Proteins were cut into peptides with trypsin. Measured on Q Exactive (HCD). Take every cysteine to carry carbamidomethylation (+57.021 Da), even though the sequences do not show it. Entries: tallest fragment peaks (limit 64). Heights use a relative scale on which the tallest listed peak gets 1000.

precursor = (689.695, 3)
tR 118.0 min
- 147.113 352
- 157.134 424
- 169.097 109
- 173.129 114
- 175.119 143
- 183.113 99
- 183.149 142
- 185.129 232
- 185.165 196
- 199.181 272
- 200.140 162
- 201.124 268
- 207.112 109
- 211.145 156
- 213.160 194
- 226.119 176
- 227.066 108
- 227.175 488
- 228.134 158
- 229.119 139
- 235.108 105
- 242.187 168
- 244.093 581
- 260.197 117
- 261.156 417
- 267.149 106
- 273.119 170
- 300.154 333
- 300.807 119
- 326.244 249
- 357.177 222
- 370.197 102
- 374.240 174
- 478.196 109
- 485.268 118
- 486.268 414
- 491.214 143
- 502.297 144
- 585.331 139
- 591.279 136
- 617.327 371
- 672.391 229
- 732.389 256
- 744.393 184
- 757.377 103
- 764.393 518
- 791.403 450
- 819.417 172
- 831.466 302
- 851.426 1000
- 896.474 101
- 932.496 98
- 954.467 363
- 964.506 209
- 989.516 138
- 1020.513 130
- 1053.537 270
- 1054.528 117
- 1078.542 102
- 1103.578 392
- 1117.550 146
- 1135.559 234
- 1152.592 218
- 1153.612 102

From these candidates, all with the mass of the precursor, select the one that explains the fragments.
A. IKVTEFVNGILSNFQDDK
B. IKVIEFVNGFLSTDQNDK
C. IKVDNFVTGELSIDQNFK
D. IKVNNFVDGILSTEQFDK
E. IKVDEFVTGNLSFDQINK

The answer is IKVDEFVTGNLSFDQINK, option E.

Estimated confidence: 0.99
Peak annotations:
mz,ion
147.113,y(1)
242.187,b(2)
261.156,y(2)
273.119,int TGN
357.177,int DQI
374.240,y(3)
478.196,int SFDQ
485.268,y(4)-NH3
486.268,b(9)-H2O++
491.214,int VDEF
502.297,y(4)
585.331,b(5)
617.327,y(5)
732.389,b(6)
764.393,y(6)
831.466,b(7)
851.426,y(7)
932.496,b(8)
964.506,y(8)
989.516,b(9)
1078.542,y(9)
1103.578,b(10)
1117.550,y(10)-H2O
1135.559,y(10)